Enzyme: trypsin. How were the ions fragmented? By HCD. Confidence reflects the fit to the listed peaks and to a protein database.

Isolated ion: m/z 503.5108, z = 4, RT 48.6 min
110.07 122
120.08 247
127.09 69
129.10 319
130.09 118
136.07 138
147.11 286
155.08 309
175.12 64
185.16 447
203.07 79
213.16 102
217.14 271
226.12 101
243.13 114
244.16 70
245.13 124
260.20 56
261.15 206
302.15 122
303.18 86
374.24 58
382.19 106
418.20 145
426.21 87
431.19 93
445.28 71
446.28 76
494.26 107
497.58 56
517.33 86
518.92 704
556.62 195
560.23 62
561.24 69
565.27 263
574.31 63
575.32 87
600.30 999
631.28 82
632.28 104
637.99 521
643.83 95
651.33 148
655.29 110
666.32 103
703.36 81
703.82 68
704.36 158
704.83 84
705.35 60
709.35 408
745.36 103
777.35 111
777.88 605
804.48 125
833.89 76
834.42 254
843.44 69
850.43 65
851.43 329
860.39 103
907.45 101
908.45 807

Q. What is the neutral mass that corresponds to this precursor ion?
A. The expression (m/z − 1.00728) × 4 evaluates to 2010.014 Da.

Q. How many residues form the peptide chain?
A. 16 residues.

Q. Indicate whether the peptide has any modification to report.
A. None.

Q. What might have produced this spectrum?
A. VIMIHMENVHREEFVK
Posterior probability: 0.99
Next best: none

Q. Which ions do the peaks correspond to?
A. [(110.07, "Imm-H"), (120.08, "Imm-F"), (129.10, "y1-H2O"), (130.09, "y1-NH3"), (147.11, "y1"), (185.16, "a2"), (213.16, "b2"), (217.14, "internal-IM-CO"), (245.13, "internal-IM"), (382.19, "internal-MIH"), (518.92, "y12+++"), (556.62, "y13+++"), (600.30, "y14+++"), (637.99, "y15+++"), (643.83, "y10++"), (651.33, "y5"), (709.35, "y11++"), (777.88, "y12++"), (834.42, "y13++")]

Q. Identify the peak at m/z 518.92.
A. The ion y12+++ accounts for m/z 518.92: the last 12 residues (HMENVHREEFVK), charge 3+.